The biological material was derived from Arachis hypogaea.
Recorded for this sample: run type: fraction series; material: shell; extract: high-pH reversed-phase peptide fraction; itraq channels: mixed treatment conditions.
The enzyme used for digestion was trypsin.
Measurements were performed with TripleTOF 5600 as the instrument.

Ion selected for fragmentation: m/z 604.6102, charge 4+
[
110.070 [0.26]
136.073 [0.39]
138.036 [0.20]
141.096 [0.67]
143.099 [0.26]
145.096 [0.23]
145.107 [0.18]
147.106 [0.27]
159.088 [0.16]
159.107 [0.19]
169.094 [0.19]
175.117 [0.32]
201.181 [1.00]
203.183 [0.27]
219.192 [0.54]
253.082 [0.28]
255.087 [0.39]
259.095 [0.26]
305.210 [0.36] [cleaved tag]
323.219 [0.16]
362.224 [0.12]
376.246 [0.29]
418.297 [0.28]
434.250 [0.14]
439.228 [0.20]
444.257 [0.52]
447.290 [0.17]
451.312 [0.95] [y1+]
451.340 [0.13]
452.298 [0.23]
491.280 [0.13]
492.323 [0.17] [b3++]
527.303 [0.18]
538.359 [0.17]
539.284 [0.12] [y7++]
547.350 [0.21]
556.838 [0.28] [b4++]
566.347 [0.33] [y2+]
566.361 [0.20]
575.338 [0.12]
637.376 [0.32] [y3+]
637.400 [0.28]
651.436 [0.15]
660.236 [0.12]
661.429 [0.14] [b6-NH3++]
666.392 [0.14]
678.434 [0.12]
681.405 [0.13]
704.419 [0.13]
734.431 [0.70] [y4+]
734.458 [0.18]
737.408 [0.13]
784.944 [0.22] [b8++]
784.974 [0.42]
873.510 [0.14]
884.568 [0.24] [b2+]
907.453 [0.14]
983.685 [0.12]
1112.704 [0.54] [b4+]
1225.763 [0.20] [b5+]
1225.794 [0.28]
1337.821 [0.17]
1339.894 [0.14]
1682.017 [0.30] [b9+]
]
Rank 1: (itraq8)-FK(itraq8)VEIIN(deam)DLPADK(itraq8)
Estimated confidence: toss-up, 60%
Other contenders: (itraq8)-FK(itraq8)VEIINDLPADK(itraq8) picked at isotope +1 (long shot, 35%)